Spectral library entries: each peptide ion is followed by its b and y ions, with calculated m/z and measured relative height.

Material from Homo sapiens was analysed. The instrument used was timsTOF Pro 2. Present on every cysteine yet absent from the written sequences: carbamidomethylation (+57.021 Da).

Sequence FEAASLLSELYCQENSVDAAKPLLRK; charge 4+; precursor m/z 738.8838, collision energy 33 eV
506.319 [100] y(9)++
619.309 [56] b(6)
626.435 [15] y(5)
720.912 [71] y(13)++
732.393 [54] b(7)
784.941 [73] y(14)++
819.425 [41] b(8)
825.567 [61] y(7)
864.957 [84] y(15)++
896.604 [60] y(8)
946.488 [73] y(16)++
948.467 [53] b(9)
1003.030 [76] y(17)++
1061.551 [41] b(10)
1067.552 [80] y(18)++
1111.068 [30] y(19)++
1167.610 [76] y(20)++
1403.708 [36] b(25)++

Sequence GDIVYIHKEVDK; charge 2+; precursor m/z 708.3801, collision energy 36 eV
286.140 [100] b(3)
385.208 [60] b(4)
490.251 [97] y(4)
548.271 [34] b(5)
618.346 [68] y(5)
661.356 [75] b(6)
755.405 [79] y(6)
798.414 [63] b(7)
868.489 [41] y(7)
926.509 [58] b(8)
1031.552 [61] y(8)
1130.620 [42] y(9)
1154.620 [84] b(10)
1269.647 [46] b(11)

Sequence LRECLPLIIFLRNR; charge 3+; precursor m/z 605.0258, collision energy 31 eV
353.211 [68] y(5)++
385.205 [81] b(6)++
498.289 [75] b(8)++
558.347 [46] y(4)
571.364 [15] y(9)++
627.906 [70] y(10)++
672.350 [54] b(5)
705.415 [100] y(5)
762.958 [43] b(12)++
772.443 [58] y(12)++
818.500 [54] y(6)
819.979 [76] b(13)++
882.487 [81] b(7)
931.584 [26] y(7)
995.571 [43] b(8)
1255.723 [51] b(10)

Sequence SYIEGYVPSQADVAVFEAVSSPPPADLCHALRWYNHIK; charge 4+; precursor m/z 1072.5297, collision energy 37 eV
251.103 [34] b(2)
364.187 [34] b(3)
493.229 [36] b(4)
550.251 [37] b(5)
713.314 [34] b(6)
812.383 [100] b(7)
1044.533 [55] y(17)++
1088.049 [8] y(18)++
1131.565 [43] y(19)++
1181.100 [28] y(20)++
1195.563 [14] b(11)
1216.618 [30] y(21)++
1281.140 [35] y(22)++
1480.695 [17] b(14)

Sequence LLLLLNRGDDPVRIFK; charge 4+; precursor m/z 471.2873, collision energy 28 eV
227.175 [77] b(2)
380.247 [100] y(6)++
437.761 [38] y(7)++
563.366 [26] y(4)
658.857 [53] y(11)++
662.435 [56] y(5)
715.399 [55] y(12)++
759.488 [83] y(6)
771.941 [85] y(13)++
828.483 [56] y(14)++
874.515 [31] y(7)
1046.563 [62] y(9)

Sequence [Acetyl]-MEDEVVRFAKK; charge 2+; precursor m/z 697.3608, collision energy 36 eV
275.208 [61] y(2)
418.128 [69] b(3)
547.170 [100] b(4)
649.414 [49] y(5)
748.483 [97] y(6)
847.551 [22] y(7)
1091.621 [60] y(9)
1119.514 [59] b(9)
1220.663 [31] y(10)

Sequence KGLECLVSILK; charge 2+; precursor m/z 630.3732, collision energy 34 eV
460.313 [89] y(4)
701.365 [81] b(6)
887.466 [90] b(8)
961.539 [57] y(8)
1000.550 [64] b(9)
1074.623 [14] y(9)
1113.634 [65] b(10)
1131.644 [100] y(10)

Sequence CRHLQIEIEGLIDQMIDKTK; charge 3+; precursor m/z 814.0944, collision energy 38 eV
404.716 [67] b(6)++
469.237 [64] b(7)++
525.779 [76] b(8)++
546.292 [42] y(9)++
567.282 [53] b(4)
590.301 [36] b(9)++
618.811 [100] b(10)++
695.866 [11] y(12)++
752.408 [88] y(13)++
789.409 [15] b(13)++
808.425 [86] b(6)
816.929 [50] y(14)++
853.438 [62] b(14)++
863.466 [39] y(7)
978.492 [69] y(8)
1033.014 [50] b(17)++
1091.577 [23] y(9)
1147.585 [19] b(19)++
1179.594 [36] b(9)
1204.661 [6] y(10)
1236.615 [31] b(10)
1390.725 [38] y(12)

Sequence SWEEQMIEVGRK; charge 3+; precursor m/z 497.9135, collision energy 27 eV
230.156 [49] y(4)++
274.119 [44] b(2)
303.214 [20] y(2)
351.219 [22] y(6)++
360.235 [55] y(3)
403.161 [56] b(3)
416.739 [31] y(7)++
459.304 [60] y(4)
480.768 [37] y(8)++
532.204 [17] b(4)
545.290 [13] y(9)++
588.346 [76] y(5)
609.811 [100] y(10)++
660.262 [28] b(5)
673.314 [35] b(11)++
701.430 [47] y(6)
702.851 [16] y(11)++
791.303 [14] b(6)
832.471 [86] y(7)
960.530 [23] y(8)
1089.572 [22] y(9)
1218.615 [25] y(10)

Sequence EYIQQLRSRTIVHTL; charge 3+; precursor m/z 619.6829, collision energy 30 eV
233.150 [69] y(2)
370.208 [55] y(3)
469.277 [43] y(4)
534.256 [25] b(4)
582.361 [13] y(5)
587.820 [10] b(9)++
662.396 [54] y(11)++
694.886 [72] b(11)++
726.426 [33] y(12)++
744.420 [62] b(12)++
782.968 [16] y(13)++
812.950 [100] b(13)++
863.473 [47] b(14)++